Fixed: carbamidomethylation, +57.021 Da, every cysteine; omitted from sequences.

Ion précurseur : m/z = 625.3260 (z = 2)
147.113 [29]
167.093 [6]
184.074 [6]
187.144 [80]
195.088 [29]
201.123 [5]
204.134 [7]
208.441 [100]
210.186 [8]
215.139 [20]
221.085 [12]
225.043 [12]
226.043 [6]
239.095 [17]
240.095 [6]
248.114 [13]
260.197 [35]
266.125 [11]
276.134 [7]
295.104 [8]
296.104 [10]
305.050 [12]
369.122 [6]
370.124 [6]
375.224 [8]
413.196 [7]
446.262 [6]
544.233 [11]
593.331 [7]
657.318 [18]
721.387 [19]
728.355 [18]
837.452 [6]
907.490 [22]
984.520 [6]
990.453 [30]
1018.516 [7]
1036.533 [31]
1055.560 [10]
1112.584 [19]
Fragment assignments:
  147.11 y1
  260.20 y2
  375.22 y3
  593.33 y5
  837.45 y7
  984.52 y8
  1055.56 y9
  1112.58 y10
  195.09 b2
  266.13 b3
  413.20 b4
  544.23 b5
  657.32 b6
  728.36 b7
  990.45 b9
  248.11 b3-18
  167.09 a2
  276.13 internal GAF
Candidate: HGAFMLAFDLK (0.99)
PTMs: none
Molecular formula: C59H88N14O14S
Calculated mass: 1248.6325 Da
Precursor error: +3.9 ppm
Intensity explained: 40%
Cleavages seen: 10 of 10
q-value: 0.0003
Measured neutral mass: 1248.637 Da
Order not shown by the fragments: none

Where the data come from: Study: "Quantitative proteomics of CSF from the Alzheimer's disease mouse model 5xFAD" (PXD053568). The sample was prepared from Mus musculus. Recorded for this sample: material: cerebrospinal fluid. Digestion of the proteins employed trypsin. Note that the data were acquired on Q Exactive HF with HCD fragmentation.